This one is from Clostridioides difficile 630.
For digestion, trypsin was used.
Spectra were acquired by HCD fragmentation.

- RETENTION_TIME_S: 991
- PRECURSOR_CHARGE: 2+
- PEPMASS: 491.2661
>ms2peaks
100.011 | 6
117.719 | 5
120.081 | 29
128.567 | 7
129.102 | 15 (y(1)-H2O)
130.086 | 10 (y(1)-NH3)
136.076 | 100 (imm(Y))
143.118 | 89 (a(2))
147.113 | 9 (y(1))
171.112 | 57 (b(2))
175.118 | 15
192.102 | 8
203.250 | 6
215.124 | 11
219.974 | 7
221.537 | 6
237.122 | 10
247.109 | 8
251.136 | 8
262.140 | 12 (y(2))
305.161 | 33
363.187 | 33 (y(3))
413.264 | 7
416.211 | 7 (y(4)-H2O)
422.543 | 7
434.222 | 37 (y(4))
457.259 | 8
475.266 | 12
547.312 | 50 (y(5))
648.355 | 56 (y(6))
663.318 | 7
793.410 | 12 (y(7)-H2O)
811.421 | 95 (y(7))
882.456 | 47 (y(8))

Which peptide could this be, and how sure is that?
{"VAYTLATDK": 0.99}

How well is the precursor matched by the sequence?
Taking 491.2662 as the calculated m/z, the error equals -0.2 ppm.

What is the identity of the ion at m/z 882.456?
mz=882.456; ion=y(8); description=the last 8 residues (AYTLATDK), charge 1+

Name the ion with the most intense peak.
m/z: 136.076 | Ion: imm(Y) | Description: the immonium ion of tyrosine